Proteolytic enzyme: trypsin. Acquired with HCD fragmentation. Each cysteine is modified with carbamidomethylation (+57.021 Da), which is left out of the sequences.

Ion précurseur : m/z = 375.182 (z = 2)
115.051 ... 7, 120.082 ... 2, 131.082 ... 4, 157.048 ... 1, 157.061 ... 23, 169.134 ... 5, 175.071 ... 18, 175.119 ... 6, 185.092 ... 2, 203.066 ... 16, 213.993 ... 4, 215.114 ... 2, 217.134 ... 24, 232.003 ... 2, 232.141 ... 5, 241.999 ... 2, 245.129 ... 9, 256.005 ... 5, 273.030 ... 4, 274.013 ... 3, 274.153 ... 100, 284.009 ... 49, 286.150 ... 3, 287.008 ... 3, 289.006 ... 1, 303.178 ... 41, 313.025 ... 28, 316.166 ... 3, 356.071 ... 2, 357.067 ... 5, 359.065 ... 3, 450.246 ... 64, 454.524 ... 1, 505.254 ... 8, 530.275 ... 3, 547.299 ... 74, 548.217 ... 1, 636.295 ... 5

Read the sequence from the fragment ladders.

The precursor m/z of 375.182 at charge 2+ translates to a neutral mass of 748.349 Da.

y ladder, starting at 19.018 for water plus a proton, read from the C-terminus:
y1 175.119: +156.101 = R
y2 232.141: +57.022 = G
y3 303.178: +71.037 = A
y4 450.246: +147.068 = F
y5 547.299: +97.053 = P
The whole peptide (MH+) lies 202.06 above the last y ion, matching a gap that could be A + M, or D + S

What the steps support is [202.06]PFAGR; they leave the rest open.

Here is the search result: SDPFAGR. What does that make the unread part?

202.06 Da is SD, whose residues add up to 202.059.
Calculated mass 748.350 Da; observed 748.349 Da.

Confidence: secure, 99%
Peaks accounted for:
120.082  immonium F
175.071  a2
175.119  y1
203.066  b2
215.114  y2-NH3
217.134  internal PF-CO
232.141  y2
245.129  internal PF
274.153  y5^2
286.150  y3-NH3
303.178  y3
316.166  internal PFA
450.246  y4
530.275  y5-NH3
547.299  y5